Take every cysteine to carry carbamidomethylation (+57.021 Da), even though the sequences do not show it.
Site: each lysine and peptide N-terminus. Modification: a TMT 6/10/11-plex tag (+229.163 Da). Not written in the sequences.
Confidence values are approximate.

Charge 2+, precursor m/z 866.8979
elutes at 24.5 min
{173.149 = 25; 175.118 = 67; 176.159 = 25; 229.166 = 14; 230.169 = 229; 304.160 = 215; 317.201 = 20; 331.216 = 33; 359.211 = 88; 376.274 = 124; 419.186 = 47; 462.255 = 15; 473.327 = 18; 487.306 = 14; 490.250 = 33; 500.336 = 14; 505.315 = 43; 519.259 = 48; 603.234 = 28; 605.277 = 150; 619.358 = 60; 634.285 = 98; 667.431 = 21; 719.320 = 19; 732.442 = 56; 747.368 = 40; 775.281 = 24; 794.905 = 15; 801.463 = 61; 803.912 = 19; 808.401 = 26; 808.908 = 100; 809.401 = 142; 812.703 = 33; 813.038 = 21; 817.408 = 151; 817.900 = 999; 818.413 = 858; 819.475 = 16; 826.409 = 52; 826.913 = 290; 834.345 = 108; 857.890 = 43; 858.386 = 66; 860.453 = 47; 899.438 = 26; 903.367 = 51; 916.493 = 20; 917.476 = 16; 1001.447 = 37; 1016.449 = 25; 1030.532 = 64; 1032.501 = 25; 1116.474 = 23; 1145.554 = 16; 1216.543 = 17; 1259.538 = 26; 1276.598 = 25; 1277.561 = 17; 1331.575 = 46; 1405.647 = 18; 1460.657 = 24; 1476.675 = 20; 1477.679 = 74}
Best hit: EMDNDS(+79.97)INEK (near certain, 99%)
Modifications: phosphorylation on S6
Elemental formula: C62[13C]8H116N15[15N]2O29PS
Calculated mass: 1731.7792 Da
Matched intensity: 46%
Backbone bonds with an ion: 9 of 9
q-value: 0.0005
Protein: Caveolin (cav1, Q6YLH9)
Protein positions: 33-42
Taxon: Danio rerio
Order not shown by the fragments: none
Fragment assignments: cleaved tag = 230.169, a1 = 331.216, b1 = 359.211, y1 = 376.274, a2 = 462.255, y2-H2O = 487.306, b2 = 490.250, y2 = 505.315, b3 = 605.277, y3 = 619.358, b4 = 719.320, y4 = 732.442, y5-H3PO4 = 801.463, parent-H3PO4++ = 817.900, b5 = 834.345, parent-H2O++ = 857.890, parent-NH3++ = 858.386, y5 = 899.438, b6-H3PO4 = 903.367, y6-H3PO4 = 916.493, b7-H3PO4 = 1016.449, y7-H3PO4 = 1030.532, y8-H3PO4 = 1145.554, b9-H3PO4 = 1259.538, y9-H3PO4 = 1276.598

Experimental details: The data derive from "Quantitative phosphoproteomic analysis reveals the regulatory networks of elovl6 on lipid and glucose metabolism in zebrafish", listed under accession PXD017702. Taxonomy: Danio rerio. Sample details: material: liver; extract: IMAC phosphopeptide enrichment; tmt mix: wild type and elovl6 knockout livers. Protein cleavage by trypsin. The spectra come from Q Exactive Plus, and fragmentation was by HCD.